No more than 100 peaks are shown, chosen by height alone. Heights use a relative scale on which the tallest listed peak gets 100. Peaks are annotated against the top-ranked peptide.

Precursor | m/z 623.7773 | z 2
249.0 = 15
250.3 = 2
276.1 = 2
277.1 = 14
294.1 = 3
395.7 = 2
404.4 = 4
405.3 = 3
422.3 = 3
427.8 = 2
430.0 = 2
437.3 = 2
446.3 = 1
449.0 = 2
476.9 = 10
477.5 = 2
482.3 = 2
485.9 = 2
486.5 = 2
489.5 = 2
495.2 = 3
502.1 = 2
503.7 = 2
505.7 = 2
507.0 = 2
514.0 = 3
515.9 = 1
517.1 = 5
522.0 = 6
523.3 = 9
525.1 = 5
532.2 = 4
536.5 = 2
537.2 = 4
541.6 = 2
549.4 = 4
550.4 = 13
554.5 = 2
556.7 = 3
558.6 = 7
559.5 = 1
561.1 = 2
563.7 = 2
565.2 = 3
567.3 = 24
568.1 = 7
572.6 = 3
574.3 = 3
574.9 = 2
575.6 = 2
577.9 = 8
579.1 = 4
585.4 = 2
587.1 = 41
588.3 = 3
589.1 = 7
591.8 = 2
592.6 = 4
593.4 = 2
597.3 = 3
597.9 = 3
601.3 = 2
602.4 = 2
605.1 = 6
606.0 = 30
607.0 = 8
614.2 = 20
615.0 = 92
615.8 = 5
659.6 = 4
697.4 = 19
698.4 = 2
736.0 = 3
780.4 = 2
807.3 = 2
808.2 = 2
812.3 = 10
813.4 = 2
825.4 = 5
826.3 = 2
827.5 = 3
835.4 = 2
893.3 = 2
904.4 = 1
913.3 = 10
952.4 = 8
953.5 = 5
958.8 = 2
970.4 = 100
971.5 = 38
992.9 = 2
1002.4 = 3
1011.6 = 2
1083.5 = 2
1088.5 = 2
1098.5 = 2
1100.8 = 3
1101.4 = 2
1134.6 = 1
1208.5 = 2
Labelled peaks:
* 249.0 = a2
* 277.1 = b2
* 294.1 = y2
* 422.3 = y3
* 476.9 = y8-H2O^2
* 550.4 = b5
* 567.3 = y9^2
* 615.0 = p-H2O^2
* 697.4 = y5
* 698.4 = y5 isotope
* 807.3 = b7-H2O
* 812.3 = y6
* 813.4 = y6 isotope
* 825.4 = b7
* 826.3 = b7 isotope
* 913.3 = y7
* 952.4 = y8-H2O
* 970.4 = y8
* 971.5 = y8 isotope
* 1083.5 = b9-NH3
Suggested sequence: LYGTDC(+57.02)DQFK (confidence 0.99)
PTMs: carbamidomethylation on C6 | Calculated monoisotopic mass: 1245.5336 Da | Precursor error: +5.2 ppm | Bond coverage: 7 of 9 | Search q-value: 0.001 | From protein: glucan endo-1,3-beta-D-glucosidase (M408DRAFT_328662, A0A0C3AXW3) | Organism: Serendipita vermifera | Observed mass: 1245.540 Da

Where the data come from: organism=Serendipita vermifera MAFF 305830. Digestion protease: trypsin. The fragment scans are low resolution (about ±0.5 m/z).